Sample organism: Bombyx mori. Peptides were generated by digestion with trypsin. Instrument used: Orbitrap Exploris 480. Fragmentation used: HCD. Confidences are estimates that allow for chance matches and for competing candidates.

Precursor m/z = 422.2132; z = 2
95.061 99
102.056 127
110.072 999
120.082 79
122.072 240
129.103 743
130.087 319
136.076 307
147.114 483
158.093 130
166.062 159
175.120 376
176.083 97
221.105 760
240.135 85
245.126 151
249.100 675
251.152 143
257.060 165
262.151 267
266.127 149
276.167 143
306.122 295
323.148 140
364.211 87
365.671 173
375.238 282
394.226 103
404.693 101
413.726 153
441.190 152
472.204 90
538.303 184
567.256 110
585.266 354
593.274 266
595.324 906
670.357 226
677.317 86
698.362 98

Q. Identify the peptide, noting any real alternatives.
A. LHGMETR (probable)

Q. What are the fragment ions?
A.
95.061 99 ?
102.056 127 imm E
110.072 999 imm H
120.082 79 ?
122.072 240 ?
129.103 743 ?
130.087 319 ?
136.076 307 ?
147.114 483 ?
158.093 130 y1-NH3+
166.062 159 ?
175.120 376 y1+
176.083 97 ?
221.105 760 ?
240.135 85 ?
245.126 151 ?
249.100 675 ?
251.152 143 b2+
257.060 165 ?
262.151 267 ?
266.127 149 ?
276.167 143 y2+
306.122 295 ?
323.148 140 ?
364.211 87 ?
365.671 173 y6++
375.238 282 ?
394.226 103 ?
404.693 101 ?
413.726 153 ?
441.190 152 ?
472.204 90 ?
538.303 184 ?
567.256 110 ?
585.266 354 ?
593.274 266 y5+
595.324 906 ?
670.357 226 ?
677.317 86 ?
698.362 98 ?

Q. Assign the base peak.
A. For m/z 110.072, the assignment is imm H: the immonium ion of histidine.

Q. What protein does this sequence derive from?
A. Protein unc-13 homolog 4B (A0A8R2C972), residues 1277 to 1283; it is shared, with other genes numbering 6.

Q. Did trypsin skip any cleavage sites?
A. No, none.